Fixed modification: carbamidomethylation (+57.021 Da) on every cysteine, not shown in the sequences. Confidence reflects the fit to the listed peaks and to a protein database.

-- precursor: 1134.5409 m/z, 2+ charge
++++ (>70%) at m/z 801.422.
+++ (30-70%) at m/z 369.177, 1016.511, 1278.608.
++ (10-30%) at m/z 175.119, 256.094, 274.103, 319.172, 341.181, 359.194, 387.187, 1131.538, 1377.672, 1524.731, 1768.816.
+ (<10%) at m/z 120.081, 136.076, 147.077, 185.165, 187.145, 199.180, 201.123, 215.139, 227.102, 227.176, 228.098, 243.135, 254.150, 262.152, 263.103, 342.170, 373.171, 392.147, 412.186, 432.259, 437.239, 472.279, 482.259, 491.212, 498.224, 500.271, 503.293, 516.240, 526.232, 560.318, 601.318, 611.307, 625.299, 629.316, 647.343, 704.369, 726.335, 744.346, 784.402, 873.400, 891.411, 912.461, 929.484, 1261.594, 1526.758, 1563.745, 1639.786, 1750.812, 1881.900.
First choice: DGTLIEDFVFDSQPGSGAIGSR (confidence 99%)
PTMs: none
Molecular formula: C98H150N26O36
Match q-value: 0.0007
Neutral mass: 2267.067 Da
Residues whose order the peaks leave open: D1-T3
Peak assignments:
y9: 801.422
y13: 1278.608
y11: 1016.511
b4-H2O: 369.177
y17: 1768.816
y12: 1131.538
y14: 1377.672
b3-H2O: 256.094
b3: 274.103
b4: 387.187
y3: 319.172
a4: 359.194
y1: 175.119
y10: 929.484
a5: 472.279
b5-H2O: 482.259
b5: 500.271
immonium F: 120.081
y16: 1639.786
y6: 560.318
y9-NH3: 784.402
b7: 744.346
y4: 432.259
b8: 891.411
b6: 629.316
a6: 601.318
b8-H2O: 873.400
int. TL: 215.139
y10-NH3: 912.461
int. LI: 227.176
y7: 647.343
y18: 1881.900
int. LI-CO: 199.180
b6-H2O: 611.307
int. EDF: 392.147
b7-H2O: 726.335
y17-H2O: 1750.812
y2: 262.152
y8: 704.369
int. IE: 243.135
y5: 503.293
int. TL-CO: 187.145
y13-NH3: 1261.594
int. EDFV: 491.212
int. DF: 263.103

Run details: Species listed for the study: Spodoptera frugiperda and Trichoplusia ni. Experimental condition: strain: Sf21; material: cells; extract: tryptic peptides, high pH reversed-phase prefractionated; method: MaxQuant Andromeda peak list, HCD FTMS. The peptides result from digestion with trypsin. Peaks come from MaxQuant's processed lists, in which most multiply charged fragments are given as 1+.